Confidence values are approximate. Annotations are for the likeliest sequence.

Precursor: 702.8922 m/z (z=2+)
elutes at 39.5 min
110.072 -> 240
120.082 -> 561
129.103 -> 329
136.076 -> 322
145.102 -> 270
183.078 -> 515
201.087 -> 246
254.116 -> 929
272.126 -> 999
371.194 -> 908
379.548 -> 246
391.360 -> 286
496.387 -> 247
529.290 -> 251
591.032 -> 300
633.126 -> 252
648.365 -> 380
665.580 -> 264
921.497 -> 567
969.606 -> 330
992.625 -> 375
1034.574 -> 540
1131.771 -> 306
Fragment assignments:
- 183.078: b2-H2O
- 201.087: b2
- 254.116: b3-H2O
- 272.126: b3
- 371.194: b4
- 648.365: y6
- 921.497: y9
- 1034.574: y10
Assignment: (+42.01)-ASAVLSSVLTTASR
How sure: 90%
Molecular formula: C59H105N17O22; Monoisotopic mass: 1403.7620 Da; Mass error: +5.6 ppm; Explained intensity: 53%; Bond coverage: 5 of 13; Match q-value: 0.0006; Organism: Mus musculus; Measured neutral mass: 1403.770 Da

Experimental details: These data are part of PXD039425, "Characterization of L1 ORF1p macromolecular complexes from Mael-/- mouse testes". Sample from Mus musculus. Recorded for this sample: strain: C57BL/6; material: testis extract; genotype: Mael knockout; time: 3 months of age; treatment: anti-ORF1p immunoprecipitation; rnase treatment: none. The peptides come from proteins digested with trypsin. The mass spectrometer used was Q Exactive, with HCD as the fragmentation method.